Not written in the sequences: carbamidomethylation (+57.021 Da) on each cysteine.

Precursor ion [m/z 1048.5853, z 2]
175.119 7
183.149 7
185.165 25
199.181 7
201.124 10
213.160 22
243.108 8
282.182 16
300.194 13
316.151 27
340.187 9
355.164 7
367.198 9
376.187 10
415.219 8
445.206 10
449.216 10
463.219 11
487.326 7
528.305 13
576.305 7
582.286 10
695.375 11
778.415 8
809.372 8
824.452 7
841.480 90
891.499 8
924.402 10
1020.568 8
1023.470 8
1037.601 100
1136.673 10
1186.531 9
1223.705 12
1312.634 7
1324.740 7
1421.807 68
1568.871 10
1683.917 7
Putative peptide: IVSLDFPTSVPVPQENLIK (high, 99%)
Chemical formula: C97H158N22O29 | Backbone bonds with an ion: 11 of 18 | Neutral mass: 2095.156 Da | Residues the ladder does not order: I1-V2, P11-V12, P13-E15, N16-K19
Matched peaks: {"a2": 185.165, "int(SL)": 201.124, "b2": 213.160, "b3-H2O": 282.182, "b3": 300.194, "int(SLD)": 316.151, "int(PQE)": 355.164, "int(LDF)": 376.187, "int(VSLD)": 415.219, "int(SLDF)": 463.219, "y4": 487.326, "b5": 528.305, "int(PQENLI)": 695.375, "y7-NH3": 824.452, "y7": 841.480, "y9-NH3": 1020.568, "y9": 1037.601, "y10": 1136.673, "y11": 1223.705, "y12": 1324.740, "y13": 1421.807, "y14": 1568.871, "y15": 1683.917}

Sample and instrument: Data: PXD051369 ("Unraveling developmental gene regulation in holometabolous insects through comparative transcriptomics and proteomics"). Sample source (organism): Bombyx mori. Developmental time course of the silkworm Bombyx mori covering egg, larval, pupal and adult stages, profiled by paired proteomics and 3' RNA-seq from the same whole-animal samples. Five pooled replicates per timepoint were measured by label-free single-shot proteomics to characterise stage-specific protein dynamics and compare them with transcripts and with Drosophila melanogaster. Experimental condition: material: whole animal; time: egg, freshly laid (white); stage: egg. Peptides were generated by digestion with trypsin. Instrument used: Orbitrap Exploris 480. Fragmentation used: HCD.